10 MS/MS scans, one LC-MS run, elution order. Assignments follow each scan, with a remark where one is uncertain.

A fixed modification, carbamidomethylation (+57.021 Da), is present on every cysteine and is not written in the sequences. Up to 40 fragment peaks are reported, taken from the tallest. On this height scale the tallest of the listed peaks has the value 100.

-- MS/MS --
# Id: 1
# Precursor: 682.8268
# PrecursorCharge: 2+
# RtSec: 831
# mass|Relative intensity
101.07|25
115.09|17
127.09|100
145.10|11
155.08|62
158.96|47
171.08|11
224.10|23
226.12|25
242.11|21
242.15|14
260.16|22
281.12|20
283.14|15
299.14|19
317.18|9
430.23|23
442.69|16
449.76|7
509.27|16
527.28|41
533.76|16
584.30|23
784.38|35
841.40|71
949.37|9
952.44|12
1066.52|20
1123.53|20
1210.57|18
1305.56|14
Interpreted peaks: y2 +P(+15.99)K = 260.16 | y3 +G = 317.18 | y4 +P(+15.99) = 430.23 | y5 +P = 527.28 | y6 +G = 584.30 | y8 +P(+15.99)S = 784.38 | y9 +G = 841.40 | y11 +PQ = 1066.52 | y11++ = 533.76 | y12 +G = 1123.53 | y13 +S = 1210.57 | b2 +GP = 155.08 | b3 +S = 242.11 | b4 +G = 299.14 | y2-H2O = 242.15 | y10-NH3 = 952.44 | b3-H2O = 224.10 | b4-H2O = 281.12 | a2 = 127.09 | GP(+15.99) internal = 171.08 | PQ internal = 226.12 | GPQ internal = 283.14 | imm(Q) = 101.07
Candidates:
#1 GPSGPQGP(+15.99)SGPP(+15.99)GP(+15.99)K | moderate, 75%
#2 none of these | very low, 25%

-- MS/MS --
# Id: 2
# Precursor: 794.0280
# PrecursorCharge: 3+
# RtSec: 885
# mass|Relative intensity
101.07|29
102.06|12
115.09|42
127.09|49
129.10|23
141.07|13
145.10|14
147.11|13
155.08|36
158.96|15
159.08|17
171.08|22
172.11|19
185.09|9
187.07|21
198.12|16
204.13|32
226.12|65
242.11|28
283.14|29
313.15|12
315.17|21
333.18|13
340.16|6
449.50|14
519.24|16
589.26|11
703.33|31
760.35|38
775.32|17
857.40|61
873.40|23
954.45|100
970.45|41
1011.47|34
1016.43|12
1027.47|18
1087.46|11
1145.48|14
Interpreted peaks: -
Candidates: unassigned

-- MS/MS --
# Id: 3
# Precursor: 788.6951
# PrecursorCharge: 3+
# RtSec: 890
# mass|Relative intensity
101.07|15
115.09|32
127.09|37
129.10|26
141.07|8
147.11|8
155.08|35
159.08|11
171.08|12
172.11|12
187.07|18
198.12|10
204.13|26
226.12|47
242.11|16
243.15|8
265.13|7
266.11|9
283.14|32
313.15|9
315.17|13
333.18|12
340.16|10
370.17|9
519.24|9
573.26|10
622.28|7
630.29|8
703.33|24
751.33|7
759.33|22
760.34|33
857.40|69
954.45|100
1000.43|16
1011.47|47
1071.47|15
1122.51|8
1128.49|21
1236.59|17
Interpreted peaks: y1 +K = 147.11 | y2 +G = 204.13 | y3 +E = 333.18 | y5 +GE = 519.24 | y7 +PS = 703.33 | y8 +G = 760.34 | y9 +P = 857.40 | y10 +P = 954.45 | y11 +G = 1011.47 | y13 +PQ = 1236.59 | b2 +GE = 187.07 | b6 = 573.26 | b7 +G = 630.29 | b8 +E = 759.33 | b11 +P(+15.99)GA = 1000.43 | b12 +A = 1071.47 | b13 +G = 1128.49 | y1-H2O = 129.10 | y3-H2O = 315.17 | y12-NH3 = 1122.51 | a2 = 159.08 | GP-CO internal = 127.09 | GP internal = 155.08 | P(+15.99)G internal = 171.08 | PQ-CO internal = 198.12 | PQ internal = 226.12 | P(+15.99)GA internal = 242.11 | NK internal = 243.15 | GPQ internal = 283.14 | P(+15.99)GAA internal = 313.15 | GPQG internal = 340.16 | P(+15.99)GAAG internal = 370.17 | imm(Q) = 101.07
Candidates:
#1 GESGNKGEP(+15.99)GAAGPQGPPGPSGEEGK | moderate, 70%
#2 none of these | very low, 30%

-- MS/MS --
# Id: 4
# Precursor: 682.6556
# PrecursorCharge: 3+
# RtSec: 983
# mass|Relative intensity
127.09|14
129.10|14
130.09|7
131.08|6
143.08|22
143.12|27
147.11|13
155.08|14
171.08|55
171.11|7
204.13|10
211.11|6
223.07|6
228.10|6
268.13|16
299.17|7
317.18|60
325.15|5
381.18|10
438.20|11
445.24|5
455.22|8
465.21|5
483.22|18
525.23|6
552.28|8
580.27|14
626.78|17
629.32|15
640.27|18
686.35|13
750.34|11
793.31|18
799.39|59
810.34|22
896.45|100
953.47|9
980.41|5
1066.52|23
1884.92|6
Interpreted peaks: y1 +K = 147.11 | y2 +G = 204.13 | y3 +P(+15.99) = 317.18 | y5 +GA = 445.24 | y7 +PS = 629.32 | y8 +G = 686.35 | y9 +P(+15.99) = 799.39 | y10 +P = 896.45 | y11 +G = 953.47 | y12 +P(+15.99) = 1066.52 | b2 +GL = 171.11 | y1-H2O = 129.10 | y1-NH3 = 130.09 | y3-H2O = 299.17 | a2 = 143.12 | GP-CO internal = 127.09 | P(+15.99)G-CO internal = 143.08 | GP internal = 155.08 | P(+15.99)G internal = 171.08 | PP(+15.99) internal = 211.11 | NP(+15.99) internal = 228.10 | P(+15.99)GP internal = 268.13 | GPP(+15.99)G internal = 325.15 | P(+15.99)GPP(+15.99) internal = 381.18 | P(+15.99)GPP(+15.99)G internal = 438.20 | P(+15.99)GPSGA internal = 483.22 | P(+15.99)GPP(+15.99)GS internal = 525.23
Candidates:
#1 GLP(+15.99)GPP(+15.99)GSNGNP(+15.99)GPP(+15.99)GPSGAP(+15.99)GK | low, 60%
#2 none of these | low, 40%

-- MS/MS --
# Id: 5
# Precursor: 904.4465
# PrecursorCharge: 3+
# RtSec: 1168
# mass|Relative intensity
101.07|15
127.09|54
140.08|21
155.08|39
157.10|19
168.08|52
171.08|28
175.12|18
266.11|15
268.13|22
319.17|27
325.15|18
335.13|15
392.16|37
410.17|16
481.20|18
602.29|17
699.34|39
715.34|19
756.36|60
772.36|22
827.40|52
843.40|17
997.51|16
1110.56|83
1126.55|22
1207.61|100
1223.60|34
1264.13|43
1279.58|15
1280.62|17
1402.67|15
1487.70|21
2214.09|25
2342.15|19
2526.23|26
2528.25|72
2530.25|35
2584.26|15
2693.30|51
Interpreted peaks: y1 +R = 175.12 | y3 +SG = 319.17 | y6 +PGE = 602.29 | y7 +P = 699.34 | y8 +G = 756.36 | y9 +A = 827.40 | y11 +GL = 997.51 | y12 +P(+15.99) = 1110.56 | y13 +P = 1207.61 | y24 = 2214.09 | y26 +GA = 2342.15 | y28 +PS = 2526.23 | b2-H2O = 168.08 | b3-NH3 = 266.11 | b5-NH3 = 410.17 | b6-NH3 = 481.20 | b16-H2O++ = 715.34 | b17-NH3 = 1487.70 | a1 = 101.07 | GP-CO internal = 127.09 | GP internal = 155.08 | VG internal = 157.10 | P(+15.99)G internal = 171.08 | GPP(+15.99) internal = 268.13 | GPP(+15.99)G internal = 325.15
Candidates:
#1 QGPSGASGERGPP(+15.99)GPVGPP(+15.99)GLAGPPGESGR | very low, 30%
#2 none of these | moderate, 70%

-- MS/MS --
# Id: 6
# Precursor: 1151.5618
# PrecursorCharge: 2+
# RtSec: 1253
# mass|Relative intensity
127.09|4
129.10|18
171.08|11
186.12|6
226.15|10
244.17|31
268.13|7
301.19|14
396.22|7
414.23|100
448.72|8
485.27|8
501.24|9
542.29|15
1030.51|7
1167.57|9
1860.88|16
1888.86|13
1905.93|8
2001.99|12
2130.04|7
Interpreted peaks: y2 +PK = 244.17 | y3 +G = 301.19 | y4 +P(+15.99) = 414.23 | b21 = 1888.86 | y1-H2O = 129.10 | y2-H2O = 226.15 | y4-H2O = 396.22 | a21 = 1860.88 | P(+15.99)G internal = 171.08 | KG internal = 186.12 | P(+15.99)GP internal = 268.13
Candidates:
#1 AGMP(+15.99)GPPGPVGPKGENGSVGEP(+15.99)GPK | very low, 15%
#2 AGMPGPP(+15.99)GPVGPKGENGSVGEP(+15.99)GPK | very low, 15%
#3 none of these | moderate, 70%

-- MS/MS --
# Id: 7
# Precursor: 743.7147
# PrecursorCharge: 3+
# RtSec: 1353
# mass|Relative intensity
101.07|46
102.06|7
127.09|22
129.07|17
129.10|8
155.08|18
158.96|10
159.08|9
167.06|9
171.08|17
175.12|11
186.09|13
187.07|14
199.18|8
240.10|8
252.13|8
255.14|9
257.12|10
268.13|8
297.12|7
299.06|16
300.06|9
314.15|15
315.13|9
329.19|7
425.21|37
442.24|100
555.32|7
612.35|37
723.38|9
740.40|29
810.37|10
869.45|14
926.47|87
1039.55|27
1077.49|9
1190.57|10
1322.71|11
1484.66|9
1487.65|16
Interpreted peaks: y1 +R = 175.12 | y3 +GP = 329.19 | y4 +P(+15.99) = 442.24 | y5 +I = 555.32 | y6 +G = 612.35 | y7 +Q = 740.40 | y8 +E = 869.45 | y9 +G = 926.47 | y10 +I = 1039.55 | y13 +P(+15.99)GL = 1322.71 | b2 +GA = 129.07 | b3 +Q = 257.12 | b4 +G = 314.15 | b10 = 810.37 | b13 +PP(+15.99)G = 1077.49 | b14 +L = 1190.57 | y2-NH3 = 255.14 | y4-NH3 = 425.21 | y7-NH3 = 723.38 | b3-NH3 = 240.10 | b4-NH3 = 297.12 | a2 = 101.07 | GP-CO internal = 127.09 | GP internal = 155.08 | TG internal = 159.08 | P(+15.99)G internal = 171.08 | QG internal = 186.09 | GE internal = 187.07 | GPP internal = 252.13 | GPP(+15.99) internal = 268.13 | GEQ internal = 315.13 | imm(E) = 102.06
Candidates:
#1 GAQGPPGSTGPP(+15.99)GLIGEQGIP(+15.99)GPR | moderate, 70%
#2 none of these | very low, 30%

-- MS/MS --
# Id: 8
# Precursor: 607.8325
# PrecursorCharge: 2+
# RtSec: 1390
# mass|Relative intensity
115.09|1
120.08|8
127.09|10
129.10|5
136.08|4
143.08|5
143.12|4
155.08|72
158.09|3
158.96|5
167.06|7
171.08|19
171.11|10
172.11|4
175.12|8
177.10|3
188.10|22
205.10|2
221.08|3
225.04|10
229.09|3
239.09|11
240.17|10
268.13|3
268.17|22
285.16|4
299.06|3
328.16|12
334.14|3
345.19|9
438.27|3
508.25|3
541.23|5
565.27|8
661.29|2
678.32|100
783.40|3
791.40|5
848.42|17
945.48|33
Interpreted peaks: y1 +R = 175.12 | y3 +P(+15.99)G = 345.19 | y4 +Y = 508.25 | y5 +G = 565.27 | y6 +P(+15.99) = 678.32 | y7 +L = 791.40 | y8 +G = 848.42 | y9 +P = 945.48 | b2 +LG = 171.11 | y1-NH3 = 158.09 | y3-NH3 = 328.16 | y6-NH3 = 661.29 | a2 = 143.12 | PG-CO internal = 127.09 | P(+15.99)G-CO internal = 143.08 | PG internal = 155.08 | P(+15.99)G internal = 171.08 | PGL internal = 268.17 | P(+15.99)GY internal = 334.14 | imm(Y) = 136.08
Candidates:
#1 LGVPGLP(+15.99)GYP(+15.99)GR | moderate, 75%
#2 none of these | very low, 25%

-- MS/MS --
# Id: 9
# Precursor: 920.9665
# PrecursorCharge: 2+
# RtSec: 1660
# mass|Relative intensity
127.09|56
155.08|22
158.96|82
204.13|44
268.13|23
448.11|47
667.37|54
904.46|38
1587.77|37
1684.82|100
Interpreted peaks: y2 +GK = 204.13 | y7 = 667.37 | y18 = 1587.77 | y19 +P = 1684.82 | GP-CO internal = 127.09 | GP internal = 155.08 | GPP(+15.99) internal = 268.13
Candidates:
#1 VGPP(+15.99)GPSGNAGPP(+15.99)GPP(+15.99)GPVGK | very low, 25%
#2 none of these | moderate, 75%

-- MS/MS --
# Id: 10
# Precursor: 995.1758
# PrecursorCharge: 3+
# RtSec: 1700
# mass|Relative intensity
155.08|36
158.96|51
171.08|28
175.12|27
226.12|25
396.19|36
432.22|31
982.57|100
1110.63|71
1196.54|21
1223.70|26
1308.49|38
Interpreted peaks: -
Candidates: none found

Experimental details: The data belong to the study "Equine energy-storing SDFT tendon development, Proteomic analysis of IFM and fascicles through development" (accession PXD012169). Organism: Equus caballus. Experimental condition: material: superficial digital flexor tendon interfascicular matrix; time: 1-2 years. Digestion was done with trypsin. Mass spectrometer used: Q Exactive.